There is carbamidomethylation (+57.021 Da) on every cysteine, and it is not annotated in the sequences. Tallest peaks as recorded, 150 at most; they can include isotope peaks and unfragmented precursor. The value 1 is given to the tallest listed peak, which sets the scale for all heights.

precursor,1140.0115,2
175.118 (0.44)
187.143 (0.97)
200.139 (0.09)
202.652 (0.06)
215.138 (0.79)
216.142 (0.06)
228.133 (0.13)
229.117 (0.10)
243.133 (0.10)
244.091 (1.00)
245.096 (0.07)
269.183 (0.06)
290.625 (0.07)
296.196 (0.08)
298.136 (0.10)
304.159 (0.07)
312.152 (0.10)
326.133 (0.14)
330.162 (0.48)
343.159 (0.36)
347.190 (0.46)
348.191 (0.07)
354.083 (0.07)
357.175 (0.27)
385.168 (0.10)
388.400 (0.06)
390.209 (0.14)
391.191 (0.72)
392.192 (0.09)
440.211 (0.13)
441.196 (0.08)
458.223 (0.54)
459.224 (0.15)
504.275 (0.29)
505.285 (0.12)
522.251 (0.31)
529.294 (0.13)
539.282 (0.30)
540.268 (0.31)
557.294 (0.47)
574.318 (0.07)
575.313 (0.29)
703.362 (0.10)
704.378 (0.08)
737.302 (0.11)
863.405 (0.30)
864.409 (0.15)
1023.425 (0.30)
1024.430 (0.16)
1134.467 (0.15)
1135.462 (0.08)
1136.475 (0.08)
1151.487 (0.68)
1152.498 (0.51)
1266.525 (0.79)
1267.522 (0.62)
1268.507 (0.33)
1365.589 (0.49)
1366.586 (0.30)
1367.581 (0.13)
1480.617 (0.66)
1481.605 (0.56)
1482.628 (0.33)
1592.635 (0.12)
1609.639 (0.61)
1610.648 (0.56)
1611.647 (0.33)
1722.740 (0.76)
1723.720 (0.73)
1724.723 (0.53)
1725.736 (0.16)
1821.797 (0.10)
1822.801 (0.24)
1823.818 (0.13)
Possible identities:
1) TLDQVLEDVDQCCQALSQ[Deamidated]R 99%
Calculated mass: 2278.0206 Da; Error: -5.3 ppm; Explained intensity: 76%; Order not fixed by the main ion series: T1-L2
Fragment ions:
175.118  y1
304.159  y2
391.191  y3
504.275  y4
575.313  y5
703.362  y6
863.405  y7
1023.425  y8
1151.487  y9
1266.525  y10
1365.589  y11
1480.617  y12
1609.639  y13
1722.740  y14
1821.797  y15
215.138  b2
330.162  b3
458.223  b4
557.294  b5
1134.467  y9-NH3
1592.635  y13-NH3
312.152  b3-H2O
440.211  b4-H2O
441.196  b4-NH3
539.282  b5-H2O
540.268  b5-NH3
187.143  a2
529.294  a5
200.139  int QV-CO
228.133  int QV
229.117  int LD
243.133  int LE
244.091  int DQ
343.159  int DQV
357.175  int LDQ
216.142  b2 isotope
245.096  int DQ isotope
392.192  y3 isotope
459.224  b4 isotope
864.409  y7 isotope
1024.430  y8 isotope
1135.462  y9-NH3 isotope
1136.475  y9-NH3 2nd isotope
1152.498  y9 isotope
1267.522  y10 isotope
1366.586  y11 isotope
1367.581  y11 2nd isotope
1610.648  y13 isotope
1611.647  y13 2nd isotope

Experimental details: The biological material was derived from Homo sapiens. Enzyme: trypsin. These are HCD spectra.